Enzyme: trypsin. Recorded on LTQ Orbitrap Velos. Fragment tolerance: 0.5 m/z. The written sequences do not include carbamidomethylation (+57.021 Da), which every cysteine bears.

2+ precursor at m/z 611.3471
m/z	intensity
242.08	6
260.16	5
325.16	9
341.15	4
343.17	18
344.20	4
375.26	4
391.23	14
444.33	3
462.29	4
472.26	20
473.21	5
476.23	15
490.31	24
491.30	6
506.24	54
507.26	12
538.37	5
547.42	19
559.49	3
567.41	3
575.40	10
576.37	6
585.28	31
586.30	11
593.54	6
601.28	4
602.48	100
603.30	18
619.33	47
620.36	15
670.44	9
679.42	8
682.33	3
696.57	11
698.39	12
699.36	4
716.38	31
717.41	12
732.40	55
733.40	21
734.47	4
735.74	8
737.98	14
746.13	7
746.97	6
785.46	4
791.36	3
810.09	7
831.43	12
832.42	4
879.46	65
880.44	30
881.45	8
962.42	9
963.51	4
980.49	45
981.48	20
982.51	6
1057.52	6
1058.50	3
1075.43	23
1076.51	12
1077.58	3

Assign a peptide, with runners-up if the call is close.
AGLTFLIDMIK, 99%

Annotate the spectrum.
b3 at 242.08, y2 at 260.16, b4-H2O at 325.16, b4 at 343.17, y3 at 391.23, a5 at 462.29, b5-H2O at 472.26, b5-H2O M+1 at 473.21, b5 at 490.31, b5 M+1 at 491.30, y4 at 506.24, y4 M+1 at 507.26, y9++ at 547.42, b6-H2O at 585.28, b6-H2O M+1 at 586.30, y5-H2O at 601.28, parent-H2O++ at 602.48, y5 at 619.33, y5 M+1 at 620.36, b7-H2O at 698.39, b7-H2O M+1 at 699.36, b7 at 716.38, b7 M+1 at 717.41, y6 at 732.40, y6 M+1 at 733.40, b8 at 831.43, b8 M+1 at 832.42, y7 at 879.46, y7 M+1 at 880.44, b9 at 962.42, y8 at 980.49, y8 M+1 at 981.48, b10-H2O at 1057.52, b10-H2O M+1 at 1058.50, b10 at 1075.43, b10 M+1 at 1076.51

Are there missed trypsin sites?
No, none.

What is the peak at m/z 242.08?
It is b3 at m/z 242.08: the first 3 residues (AGL), charge 1+.

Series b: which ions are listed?
b3, b4, b5, b7, b8, b9 and b10.